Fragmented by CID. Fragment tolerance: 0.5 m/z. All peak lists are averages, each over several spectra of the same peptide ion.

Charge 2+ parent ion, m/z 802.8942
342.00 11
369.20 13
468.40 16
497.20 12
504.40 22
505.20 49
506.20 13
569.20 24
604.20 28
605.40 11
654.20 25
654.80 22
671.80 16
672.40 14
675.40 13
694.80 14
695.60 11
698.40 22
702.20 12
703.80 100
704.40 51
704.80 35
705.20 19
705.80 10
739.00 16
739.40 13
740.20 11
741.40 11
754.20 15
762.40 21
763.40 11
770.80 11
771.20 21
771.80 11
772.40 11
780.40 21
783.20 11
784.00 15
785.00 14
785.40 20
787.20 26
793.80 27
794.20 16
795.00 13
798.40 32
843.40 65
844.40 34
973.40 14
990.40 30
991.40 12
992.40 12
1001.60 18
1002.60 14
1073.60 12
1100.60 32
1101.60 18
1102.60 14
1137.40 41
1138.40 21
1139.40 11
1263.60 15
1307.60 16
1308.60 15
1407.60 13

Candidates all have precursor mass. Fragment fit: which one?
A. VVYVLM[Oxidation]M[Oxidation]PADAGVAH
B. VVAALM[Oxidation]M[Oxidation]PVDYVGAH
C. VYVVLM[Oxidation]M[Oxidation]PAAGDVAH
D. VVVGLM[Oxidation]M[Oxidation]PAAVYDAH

D, peptide VVVGLM[Oxidation]M[Oxidation]PAAVYDAH.

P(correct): 0.99
Ion assignments: 342.00 is y3 | 468.40 is b5 | 505.20 is y4 | 506.20 is y4 13C | 569.20 is y10²⁺ | 604.20 is y5 | 675.40 is y6 | 703.80 is y13²⁺ | 762.40 is b7 | 763.40 is b7 13C | 793.80 is parent-H2O²⁺ | 843.40 is y8 | 844.40 is y8 13C | 990.40 is y9 | 991.40 is y9 13C | 1001.60 is b10 | 1002.60 is b10 13C | 1100.60 is b11 | 1101.60 is b11 13C | 1137.40 is y10 | 1138.40 is y10 13C | 1263.60 is b12 | 1307.60 is y12 | 1308.60 is y12 13C